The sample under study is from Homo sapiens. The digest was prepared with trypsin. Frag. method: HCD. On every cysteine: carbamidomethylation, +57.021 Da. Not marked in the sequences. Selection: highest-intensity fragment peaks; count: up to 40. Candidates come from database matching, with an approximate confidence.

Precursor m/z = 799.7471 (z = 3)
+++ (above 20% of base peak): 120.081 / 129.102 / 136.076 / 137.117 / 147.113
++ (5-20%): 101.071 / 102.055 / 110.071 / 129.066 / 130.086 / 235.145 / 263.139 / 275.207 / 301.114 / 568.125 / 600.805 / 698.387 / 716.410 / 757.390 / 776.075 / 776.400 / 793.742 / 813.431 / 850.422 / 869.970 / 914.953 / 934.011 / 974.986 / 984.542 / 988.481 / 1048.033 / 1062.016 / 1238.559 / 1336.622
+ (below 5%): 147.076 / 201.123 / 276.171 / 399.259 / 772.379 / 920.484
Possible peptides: {"AGGDETKLLVVDRETDEFFKK": "99%"}
Mods: none | Monoisotopic mass: 2396.2224 Da | Error: -1.2 ppm | Species: Homo sapiens
Assigned peaks:
mz,ion
129.10,y1-H2O
120.08,imm. F
147.11,y1
793.74,precursor-H2O^3
914.95,b17^2
934.01,y15^2
275.21,y2
813.43,y13^2
869.97,y14^2
984.54,b10
101.07,a2
988.48,b18^2
102.06,imm. E
129.07,b2
1062.02,b19^2
698.39,y5
850.42,b16^2
130.09,y1-NH3
301.11,b4
276.17,int. FK
772.38,b8